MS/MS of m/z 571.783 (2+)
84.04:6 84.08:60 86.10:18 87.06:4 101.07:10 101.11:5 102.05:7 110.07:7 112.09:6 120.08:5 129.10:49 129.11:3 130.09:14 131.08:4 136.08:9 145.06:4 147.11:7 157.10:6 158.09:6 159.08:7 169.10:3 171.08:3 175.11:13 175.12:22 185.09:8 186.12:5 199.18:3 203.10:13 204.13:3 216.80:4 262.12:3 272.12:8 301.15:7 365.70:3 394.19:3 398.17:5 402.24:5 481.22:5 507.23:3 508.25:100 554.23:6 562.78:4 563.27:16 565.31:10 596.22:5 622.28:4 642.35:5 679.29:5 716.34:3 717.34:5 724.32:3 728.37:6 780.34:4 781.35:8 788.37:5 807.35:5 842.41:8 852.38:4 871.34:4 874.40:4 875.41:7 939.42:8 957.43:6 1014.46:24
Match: KGDNYYLNR (high)
Mods: none; Elemental formula: C50H75N15O16; Protein: Phenylalanine--tRNA ligase, mitochondrial (FARS2, O95363); Residues: 140-148; Species: Homo sapiens
Annotated peaks: y1 175.12 | y3 402.24 | y4 565.31 | y5 728.37 | y6 842.41 | y7 957.43 | y8 1014.46 | b2 186.12 | b3 301.15 | y1-NH3 158.09 | y7-H2O 939.42 | b2-NH3 169.10 | b4-NH3 398.17 | a1 101.11 | prec-H2O^2 562.78 | prec-NH3^2 563.27 | K-NH3 immonium 84.08 | L/I immonium 86.10 | N immonium 87.06 | R-NH3 immonium 112.09 | R immonium 129.11 | Y immonium 136.08

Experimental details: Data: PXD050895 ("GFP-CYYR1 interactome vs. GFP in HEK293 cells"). This sample is of Homo sapiens origin. Conditions of this sample: strain: HEK293; material: cell lysate; extract: GFP-Trap affinity pull-down. Protease for the digest: trypsin. The instrument in this experiment was Q Exactive HF-X; ions were fragmented by HCD.